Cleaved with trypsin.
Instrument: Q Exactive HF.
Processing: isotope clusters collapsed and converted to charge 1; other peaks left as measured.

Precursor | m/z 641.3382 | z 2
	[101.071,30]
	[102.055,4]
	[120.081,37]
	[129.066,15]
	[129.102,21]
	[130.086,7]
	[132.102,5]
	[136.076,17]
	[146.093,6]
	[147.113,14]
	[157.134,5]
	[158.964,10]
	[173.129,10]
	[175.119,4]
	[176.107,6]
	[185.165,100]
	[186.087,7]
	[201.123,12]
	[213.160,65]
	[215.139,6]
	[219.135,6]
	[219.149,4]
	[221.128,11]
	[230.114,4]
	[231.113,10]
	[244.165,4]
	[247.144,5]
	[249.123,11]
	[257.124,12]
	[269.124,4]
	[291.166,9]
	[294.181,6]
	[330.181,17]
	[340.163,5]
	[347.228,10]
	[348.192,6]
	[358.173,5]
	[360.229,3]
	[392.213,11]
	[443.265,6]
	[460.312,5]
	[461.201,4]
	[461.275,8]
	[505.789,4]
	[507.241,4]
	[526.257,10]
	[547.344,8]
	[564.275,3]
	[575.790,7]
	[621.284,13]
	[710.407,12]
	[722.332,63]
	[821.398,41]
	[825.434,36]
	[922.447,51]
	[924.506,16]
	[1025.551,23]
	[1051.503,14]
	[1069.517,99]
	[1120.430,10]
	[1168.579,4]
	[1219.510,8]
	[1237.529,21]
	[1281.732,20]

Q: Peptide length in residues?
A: Number of residues: 12.

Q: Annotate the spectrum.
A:
- 147.113: y1 +K
- 291.166: y3 +SG
- 392.213: y4 +T
- 507.241: y5 +D
- 621.284: y6 +N
- 722.332: y7 +T
- 821.398: y8 +V
- 922.447: y9 +T
- 1069.517: y10 +F
- 1168.579: y11 +V
- 213.160: b2 +IV
- 360.229: b3 +F
- 461.275: b4 +T
- 129.102: y1-H2O
- 130.086: y1-NH3
- 1051.503: y10-H2O
- 526.257: y10-H2O^2
- 575.790: y11-H2O^2
- 443.265: b4-H2O
- 185.165: a2
- 173.129: int TV-CO
- 201.123: int TV
- 219.149: int VF-CO
- 221.128: int FT-CO
- 231.113: int FT-H2O
- 247.144: int VF
- 249.123: int FT
- 330.181: int VFT-H2O
- 348.192: int VFT
- 120.081: imm(F)

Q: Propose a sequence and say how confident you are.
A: IVFTVTNDTSGK - 99%